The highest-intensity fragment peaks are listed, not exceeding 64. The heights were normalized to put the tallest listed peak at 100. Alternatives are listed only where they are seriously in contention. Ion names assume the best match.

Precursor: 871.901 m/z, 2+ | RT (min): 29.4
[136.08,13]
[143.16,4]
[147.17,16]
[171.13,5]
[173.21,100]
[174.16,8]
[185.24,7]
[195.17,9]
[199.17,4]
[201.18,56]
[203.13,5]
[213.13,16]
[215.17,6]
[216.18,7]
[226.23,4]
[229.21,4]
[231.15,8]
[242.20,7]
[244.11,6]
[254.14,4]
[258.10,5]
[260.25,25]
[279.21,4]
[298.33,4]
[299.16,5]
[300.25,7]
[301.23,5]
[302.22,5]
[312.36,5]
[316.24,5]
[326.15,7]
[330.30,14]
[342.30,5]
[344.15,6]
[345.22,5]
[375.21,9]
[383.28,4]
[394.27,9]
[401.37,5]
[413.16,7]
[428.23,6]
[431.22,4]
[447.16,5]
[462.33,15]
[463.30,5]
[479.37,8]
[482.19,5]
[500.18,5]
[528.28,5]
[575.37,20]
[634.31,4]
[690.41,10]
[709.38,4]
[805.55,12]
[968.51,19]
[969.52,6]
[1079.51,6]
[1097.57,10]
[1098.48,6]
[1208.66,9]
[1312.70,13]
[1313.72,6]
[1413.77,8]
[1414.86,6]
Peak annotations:
- y1, 147.17
- y2, 260.25
- y3, 375.21
- y4, 462.33
- y5, 575.37
- y6, 690.41
- y7, 805.55
- y8, 968.51
- y9, 1097.57
- y11, 1312.70
- y12, 1413.77
- b2, 201.18
- b3, 330.30
- b4, 431.22
- y2-H2O, 242.20
- y7-H2O++, 394.27
- y9-H2O, 1079.51
- y10-NH3, 1208.66
- b4-H2O, 413.16
- a2, 173.21
- imm Y, 136.08
- y4 isotope, 463.30
- y8 isotope, 969.52
- y9 isotope, 1098.48
- y11 isotope, 1313.72
- y12 isotope, 1414.86
Top candidate: SLETSQEYDDLSDLK
Probability correct: 0.99
Formula: C73H115N17O32
Calculated monoisotopic mass: 1741.7894 Da
Bond coverage: 12 of 14
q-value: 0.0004
Source protein: Membrane-associated progesterone receptor component 1 (413164, A0A7M7R8M4)
Species: Apis mellifera
Peptide ends: one end was not made by the enzyme
Order not fixed by the main ion series: S1-L2, S5-Q6

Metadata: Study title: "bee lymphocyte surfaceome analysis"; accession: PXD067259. The sample analysed here came from Apis mellifera. The sample: material: hemocytes; extract: cell-surface tryptic shaving peptides. Peptides were generated by digestion with trypsin. Instrument and fragmentation method: Orbitrap Exploris 240, HCD. Fragment m/z values are accurate only to about 0.5.